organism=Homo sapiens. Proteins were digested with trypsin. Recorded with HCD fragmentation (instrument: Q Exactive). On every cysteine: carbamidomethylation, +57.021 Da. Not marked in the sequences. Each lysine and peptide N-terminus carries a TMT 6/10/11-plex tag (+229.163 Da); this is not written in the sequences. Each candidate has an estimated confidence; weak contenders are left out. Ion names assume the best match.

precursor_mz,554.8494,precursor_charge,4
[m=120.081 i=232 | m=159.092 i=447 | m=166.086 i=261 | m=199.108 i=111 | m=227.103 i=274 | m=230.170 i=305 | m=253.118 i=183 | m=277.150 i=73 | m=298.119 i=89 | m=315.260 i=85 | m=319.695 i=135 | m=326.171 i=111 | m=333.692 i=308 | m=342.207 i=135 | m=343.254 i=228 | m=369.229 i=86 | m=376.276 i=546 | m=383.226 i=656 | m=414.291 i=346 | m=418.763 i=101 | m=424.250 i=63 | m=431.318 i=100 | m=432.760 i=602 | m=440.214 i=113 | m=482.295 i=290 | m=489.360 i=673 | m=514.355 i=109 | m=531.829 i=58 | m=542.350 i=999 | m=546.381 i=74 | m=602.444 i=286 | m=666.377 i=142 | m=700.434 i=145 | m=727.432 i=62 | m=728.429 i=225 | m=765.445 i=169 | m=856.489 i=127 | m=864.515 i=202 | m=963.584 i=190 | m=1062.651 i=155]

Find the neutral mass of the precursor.
Applying (m/z − 1.00728) × 4 yields 2215.368 Da.

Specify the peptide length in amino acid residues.
Length: 16 residues.

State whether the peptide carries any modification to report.
No, there is none to report.

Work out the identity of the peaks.
internal-PE-CO: 199.11
internal-PE: 227.10
cleaved tag: 230.17
b_3++: 277.15
internal-VPE: 326.17
b_4++: 333.69
y_1: 376.28
b_5++: 383.23
b_2: 424.25
b_6++: 432.76
internal-PEVN: 440.21
b_7++: 482.30
y_2: 489.36
b_8++: 531.83
y_3: 602.44
b_4: 666.38
b_5: 765.45
b_6: 864.52
b_7: 963.58
b_8: 1062.65

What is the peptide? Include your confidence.
#1 GHEIVVVVPEVNLLLK, very strong